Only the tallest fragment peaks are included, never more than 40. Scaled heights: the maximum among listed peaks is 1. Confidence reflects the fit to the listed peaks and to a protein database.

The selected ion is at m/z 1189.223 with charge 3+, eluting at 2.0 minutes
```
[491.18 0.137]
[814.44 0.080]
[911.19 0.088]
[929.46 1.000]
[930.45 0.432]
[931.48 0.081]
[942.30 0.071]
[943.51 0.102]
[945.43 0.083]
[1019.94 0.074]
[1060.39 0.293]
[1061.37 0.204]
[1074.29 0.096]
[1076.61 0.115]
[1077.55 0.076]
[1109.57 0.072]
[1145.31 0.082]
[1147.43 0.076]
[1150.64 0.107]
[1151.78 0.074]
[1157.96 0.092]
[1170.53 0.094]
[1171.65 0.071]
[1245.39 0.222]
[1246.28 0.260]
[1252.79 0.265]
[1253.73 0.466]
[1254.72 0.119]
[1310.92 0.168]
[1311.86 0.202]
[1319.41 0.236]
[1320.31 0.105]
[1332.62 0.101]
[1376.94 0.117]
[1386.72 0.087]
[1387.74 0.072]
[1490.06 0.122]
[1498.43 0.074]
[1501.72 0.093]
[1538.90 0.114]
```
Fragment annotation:
mz,ion
491.18,y5
929.46,y9
1060.39,y10
1332.62,y13
1019.94,y21^2
1076.61,y22^2
1311.86,y26^2
1490.06,y30^2
1253.73,b24^2
1319.41,b25^2
814.44,y8-18
942.30,y20-18^2
930.45,y9 13C
1061.37,y10 13C
Candidates, best first:
1) C[+57.0215]W[+15.9949]Q[-17.0265]LGDANPILFIHDVGAGGLSNAMPELVSDGGR, doubtful, 30%
2) C[+57.0215]WQ[-17.0265]LGDANP[+15.9949]ILFIHDVGAGGLSNAMPELVSDGGR, doubtful, 5%
3) something else, leaning, 65%

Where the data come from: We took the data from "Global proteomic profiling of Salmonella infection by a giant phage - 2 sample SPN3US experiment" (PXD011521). The protein sample was treated with trypsin for digestion. For these measurements the instrument was LTQ Orbitrap Velos. Low-resolution MS/MS; allow 0.5 m/z on fragment masses.